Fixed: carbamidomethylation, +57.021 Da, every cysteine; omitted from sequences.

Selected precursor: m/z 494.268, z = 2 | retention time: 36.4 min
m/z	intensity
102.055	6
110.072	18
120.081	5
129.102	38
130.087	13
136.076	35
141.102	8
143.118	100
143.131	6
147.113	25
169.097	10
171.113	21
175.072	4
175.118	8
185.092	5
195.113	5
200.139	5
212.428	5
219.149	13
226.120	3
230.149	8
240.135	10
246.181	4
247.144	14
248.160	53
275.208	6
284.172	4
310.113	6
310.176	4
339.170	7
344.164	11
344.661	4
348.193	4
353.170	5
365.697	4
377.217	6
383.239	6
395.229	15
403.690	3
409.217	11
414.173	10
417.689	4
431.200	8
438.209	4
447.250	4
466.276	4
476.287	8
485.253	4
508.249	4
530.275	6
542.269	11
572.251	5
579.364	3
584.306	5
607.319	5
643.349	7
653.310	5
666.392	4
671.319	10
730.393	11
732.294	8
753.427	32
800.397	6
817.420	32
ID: GISSIM[Oxidation]HVK
ID confidence: 0.99
From protein: Low-density lipoprotein receptor-related protein 2 (Lrp2, A2ARV4); Residues: 952-960; Protein's organism: Mus musculus; Measured neutral mass: 986.521 Da; Residues the ladder does not order: G1-I2
Ions assigned:
102.055	6	unassigned
110.072	18	H immonium
120.081	5	unassigned
129.102	38	y1-H2O
130.087	13	y1-NH3
136.076	35	unassigned
141.102	8	unassigned
143.118	100	a2
143.131	6	unassigned
147.113	25	y1
169.097	10	unassigned
171.113	21	b2
175.072	4	unassigned
175.118	8	unassigned
185.092	5	unassigned
195.113	5	unassigned
200.139	5	unassigned
212.428	5	unassigned
219.149	13	unassigned
226.120	3	unassigned
230.149	8	a3
240.135	10	b3-H2O
246.181	4	y2
247.144	14	unassigned
248.160	53	unassigned
275.208	6	unassigned
284.172	4	unassigned
310.113	6	unassigned
310.176	4	unassigned
339.170	7	unassigned
344.164	11	unassigned
344.661	4	unassigned
348.193	4	unassigned
353.170	5	unassigned
365.697	4	y6²⁺
377.217	6	y7-CH4SO²⁺
383.239	6	y3
395.229	15	unassigned
403.690	3	unassigned
409.217	11	y7²⁺
414.173	10	unassigned
417.689	4	unassigned
431.200	8	unassigned
438.209	4	unassigned
447.250	4	unassigned
466.276	4	y4-CH4SO
476.287	8	unassigned
485.253	4	unassigned
508.249	4	unassigned
530.275	6	y4
542.269	11	unassigned
572.251	5	unassigned
579.364	3	y5-CH4SO
584.306	5	unassigned
607.319	5	unassigned
643.349	7	y5
653.310	5	unassigned
666.392	4	y6-CH4SO
671.319	10	unassigned
730.393	11	y6
732.294	8	unassigned
753.427	32	y7-CH4SO
800.397	6	y7-NH3
817.420	32	y7

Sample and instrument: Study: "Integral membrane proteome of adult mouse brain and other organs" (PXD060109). The origin of the sample is Mus musculus. Experimental condition: genotype: wild type; material: kidney; extract: integral membrane fraction (carbonate-extracted); time: adult. Proteolysis: trypsin.